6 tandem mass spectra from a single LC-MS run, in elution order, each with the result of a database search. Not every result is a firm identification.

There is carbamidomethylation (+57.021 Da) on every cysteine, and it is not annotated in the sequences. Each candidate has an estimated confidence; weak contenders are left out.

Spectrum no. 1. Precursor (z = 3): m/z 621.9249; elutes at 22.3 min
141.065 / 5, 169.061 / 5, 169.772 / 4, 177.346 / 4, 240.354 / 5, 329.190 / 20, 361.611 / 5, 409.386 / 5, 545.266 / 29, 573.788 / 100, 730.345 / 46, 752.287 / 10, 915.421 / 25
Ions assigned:
* 329.190 = y3
* 545.266 = y5
* 730.345 = y7
* 915.421 = y9
* 361.611 = b7(2+)
* 169.061 = b2-H2O
* 752.287 = b8-H3PO4
Candidate: ADS[+79.9663]SGHSQVGQGQSEGPR, probability 30%; alternatively ADSS[+79.9663]GHSQVGQGQSEGPR, probability 30%; alternatively ADSSGHS[+79.9663]QVGQGQSEGPR, probability 25%
Positional isomers that this scan does not fully resolve.

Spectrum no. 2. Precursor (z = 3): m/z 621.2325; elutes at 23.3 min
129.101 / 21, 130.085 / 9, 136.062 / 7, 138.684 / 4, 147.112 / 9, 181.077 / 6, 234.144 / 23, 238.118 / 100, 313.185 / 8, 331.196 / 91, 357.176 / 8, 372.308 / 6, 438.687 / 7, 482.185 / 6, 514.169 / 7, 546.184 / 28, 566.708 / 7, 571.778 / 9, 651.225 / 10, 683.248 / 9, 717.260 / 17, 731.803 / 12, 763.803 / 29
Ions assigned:
* 147.112 = y1
* 234.144 = y2
* 331.196 = y3
* 438.687 = y8(2+)
* 763.803 = y13(2+)
* 651.225 = b11(2+)
* 129.101 = y1-H2O
* 130.085 = y1-NH3
* 313.185 = y3-H2O
* 731.803 = y13-CH4SO(2+)
* 238.118 = b3-H3PO4
* 566.708 = b10-H3PO4(2+)
* 717.260 = b13-H3PO4(2+)
* 514.169 = internal SCHE
* 546.184 = internal PM[+15.9949]ADD
Candidate: S[+79.9663]PASCHEHPM[+15.9949]ADDPSK, probability 90%
Backbone bonds with an ion: 6 of 15 | Order taken from the database: S1-A3, S4-H8, P9-A11

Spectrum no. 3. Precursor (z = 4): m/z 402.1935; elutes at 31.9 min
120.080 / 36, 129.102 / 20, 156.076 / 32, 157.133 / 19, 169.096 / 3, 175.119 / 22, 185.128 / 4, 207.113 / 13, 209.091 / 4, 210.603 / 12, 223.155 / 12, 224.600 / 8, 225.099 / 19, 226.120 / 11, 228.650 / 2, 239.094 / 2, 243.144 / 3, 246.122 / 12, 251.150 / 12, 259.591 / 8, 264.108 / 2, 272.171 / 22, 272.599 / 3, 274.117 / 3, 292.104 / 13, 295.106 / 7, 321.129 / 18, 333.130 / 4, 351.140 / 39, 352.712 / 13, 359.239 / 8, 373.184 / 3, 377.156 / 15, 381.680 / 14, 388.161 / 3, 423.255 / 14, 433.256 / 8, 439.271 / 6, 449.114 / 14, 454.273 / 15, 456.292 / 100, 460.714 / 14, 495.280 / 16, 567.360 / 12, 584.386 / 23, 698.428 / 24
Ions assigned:
* 175.119 = y1
* 359.239 = y3
* 456.292 = y4
* 228.650 = y4(2+)
* 584.386 = y5
* 698.428 = y6
* 423.255 = y7(2+)
* 495.280 = y9(2+)
* 225.099 = b2
* 449.114 = b4
* 439.271 = y4-NH3
* 567.360 = y5-NH3
* 351.140 = b4-H3PO4
* 224.600 = b5-H3PO4(2+)
* 157.133 = internal AI-CO
* 169.096 = internal PA
* 185.128 = internal AI
* 226.120 = internal GPA
* 243.144 = internal NK
* 120.080 = Imm-F
Candidate: SHS[+79.9663]GPAGSFNKPAIR, probability 90%; alternatively S[+79.9663]HSGPAGSFNKPAIR, probability 10%
Positional isomers that this scan does not fully resolve.
Backbone bonds with an ion: 9 of 14 | Order taken from the database: S1-H2, S3-G4, P5-A6, G7-S8, A13-I14

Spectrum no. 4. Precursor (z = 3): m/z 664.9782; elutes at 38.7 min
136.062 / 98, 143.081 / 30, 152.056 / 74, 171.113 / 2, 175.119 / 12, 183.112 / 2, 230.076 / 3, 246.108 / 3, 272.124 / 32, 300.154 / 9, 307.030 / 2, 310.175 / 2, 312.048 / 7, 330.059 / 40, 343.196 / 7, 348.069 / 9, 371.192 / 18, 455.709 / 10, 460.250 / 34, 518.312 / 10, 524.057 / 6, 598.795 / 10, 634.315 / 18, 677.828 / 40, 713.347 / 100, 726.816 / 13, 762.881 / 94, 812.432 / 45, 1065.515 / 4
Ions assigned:
* 175.119 = y1
* 460.250 = y4
* 726.816 = y13(2+)
* 143.081 = b2
* 272.124 = b3
* 371.192 = b4
* 598.795 = y11-H3PO4(2+)
* 634.315 = y12-H3PO4(2+)
* 677.828 = y13-H3PO4(2+)
* 713.347 = y14-H3PO4(2+)
* 762.881 = y15-H3PO4(2+)
* 343.196 = a4
* 171.113 = internal VA
* 300.154 = internal AEV
Candidate: AAEVVASAMRPGPES[+79.9663]PSTR, probability 98%
Backbone bonds with an ion: 6 of 18 | Order taken from the database: V5-A6, S7-S15, P16-T18

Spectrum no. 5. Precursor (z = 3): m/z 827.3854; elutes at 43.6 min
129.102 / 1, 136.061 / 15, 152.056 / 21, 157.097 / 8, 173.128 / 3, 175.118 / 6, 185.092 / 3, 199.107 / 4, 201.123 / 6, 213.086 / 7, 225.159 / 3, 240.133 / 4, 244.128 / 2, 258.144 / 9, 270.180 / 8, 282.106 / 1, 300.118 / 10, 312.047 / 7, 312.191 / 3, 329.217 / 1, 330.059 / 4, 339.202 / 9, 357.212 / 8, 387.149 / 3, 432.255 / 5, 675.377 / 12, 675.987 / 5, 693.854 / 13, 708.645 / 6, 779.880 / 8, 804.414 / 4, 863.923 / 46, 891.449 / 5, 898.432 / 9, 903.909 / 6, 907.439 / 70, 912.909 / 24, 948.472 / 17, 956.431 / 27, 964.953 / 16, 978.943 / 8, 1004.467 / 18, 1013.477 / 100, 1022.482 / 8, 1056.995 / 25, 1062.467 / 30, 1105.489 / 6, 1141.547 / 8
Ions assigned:
* 175.118 = y1
* 432.255 = y4
* 675.377 = y7
* 804.414 = y8
* 891.449 = y9
* 948.472 = y10
* 912.909 = y18(2+)
* 956.431 = y19(2+)
* 1062.467 = y21(2+)
* 157.097 = b2
* 270.180 = b3
* 357.212 = b4
* 693.854 = y14-H3PO4(2+)
* 779.880 = y16-H3PO4(2+)
* 863.923 = y18-H3PO4(2+)
* 903.909 = y18-H2O(2+)
* 907.439 = y19-H3PO4(2+)
* 964.953 = y20-H3PO4(2+)
* 1013.477 = y21-H3PO4(2+)
* 1056.995 = y22-H3PO4(2+)
* 339.202 = b4-H2O
* 1004.467 = b22-H3PO4(2+)
* 129.102 = a2
* 329.217 = a4
* 173.128 = internal LS-CO
* 185.092 = internal SP
* 201.123 = internal LS
* 213.086 = internal PD
* 240.133 = internal GLS-H2O
* 244.128 = internal VGS
* 258.144 = internal GLS
* 282.106 = internal SPD-H2O
* 300.118 = internal SPD
* 387.149 = internal SPDS
Candidate: VGLSPDSPAGDRNS[+79.9663]VGSEGSVGSIR, probability 99%
Backbone bonds with an ion: 11 of 24 | Order taken from the database: V1-G2, P5-D6, P8-V15, G19-V21, G22-I24

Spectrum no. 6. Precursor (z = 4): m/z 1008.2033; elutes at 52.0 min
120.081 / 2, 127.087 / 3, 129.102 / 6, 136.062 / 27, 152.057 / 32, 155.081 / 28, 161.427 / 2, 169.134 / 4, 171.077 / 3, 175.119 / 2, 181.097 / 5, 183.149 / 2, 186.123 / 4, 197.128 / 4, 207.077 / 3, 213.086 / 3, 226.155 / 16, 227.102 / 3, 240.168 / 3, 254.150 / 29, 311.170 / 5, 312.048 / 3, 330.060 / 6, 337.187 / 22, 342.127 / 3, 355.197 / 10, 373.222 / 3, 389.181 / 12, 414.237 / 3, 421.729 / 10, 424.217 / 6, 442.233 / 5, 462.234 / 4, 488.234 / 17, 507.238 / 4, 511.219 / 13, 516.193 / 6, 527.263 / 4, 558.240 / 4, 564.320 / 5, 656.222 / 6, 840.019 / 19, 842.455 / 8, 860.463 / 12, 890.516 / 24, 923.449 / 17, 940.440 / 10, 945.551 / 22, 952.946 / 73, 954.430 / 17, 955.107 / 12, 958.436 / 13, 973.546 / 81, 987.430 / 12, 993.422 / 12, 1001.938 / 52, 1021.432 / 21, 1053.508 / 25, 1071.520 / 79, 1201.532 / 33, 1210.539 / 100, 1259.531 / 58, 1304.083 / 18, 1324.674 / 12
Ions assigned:
* 488.234 = y4
* 1001.938 = y17(2+)
* 1259.531 = y22(2+)
* 840.019 = y22(3+)
* 958.436 = b8
* 1071.520 = b9
* 1324.674 = b12
* 129.102 = y1-H2O
* 1021.432 = y8-NH3
* 511.219 = y8-NH3(2+)
* 952.946 = y17-H3PO4(2+)
* 993.422 = y17-NH3(2+)
* 1210.539 = y22-H3PO4(2+)
* 181.097 = b2-H3PO4
* 860.463 = b8-H3PO4
* 973.546 = b9-H3PO4
* 1053.508 = b9-H2O
* 527.263 = b9-H2O(2+)
* 564.320 = b11-H3PO4(2+)
* 127.087 = internal PG-CO
* 155.081 = internal PG
* 227.102 = internal EP
* 254.150 = internal PGV
* 342.127 = internal DEP
* 355.197 = internal PGVT
* 516.193 = internal PSSDE
Candidate: T[+79.9663]PPRDLPTIPGVTSPSSDEPPMEASQSHLRNS[+79.9663]PEDK, probability 40%; alternatively T[+79.9663]PPRDLPTIPGVTSPSSDEPPMEASQS[+79.9663]HLRNSPEDK, probability 10%; alternatively T[+79.9663]PPRDLPTIPGVTSPSSDEPPMEAS[+79.9663]QSHLRNSPEDK, probability 10%
Positional isomers that this scan does not fully resolve.

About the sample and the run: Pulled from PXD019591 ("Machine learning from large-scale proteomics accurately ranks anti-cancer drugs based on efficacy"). The biological source of the sample is Homo sapiens. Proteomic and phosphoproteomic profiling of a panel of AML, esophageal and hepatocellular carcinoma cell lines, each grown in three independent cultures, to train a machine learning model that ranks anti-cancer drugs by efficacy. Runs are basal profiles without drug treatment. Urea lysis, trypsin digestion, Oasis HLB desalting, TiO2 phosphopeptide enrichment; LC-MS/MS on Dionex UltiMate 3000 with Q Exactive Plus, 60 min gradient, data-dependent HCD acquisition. Conditions of this sample: material: cancer cell line. Proteolysis: trypsin. Acquired on Q Exactive Plus.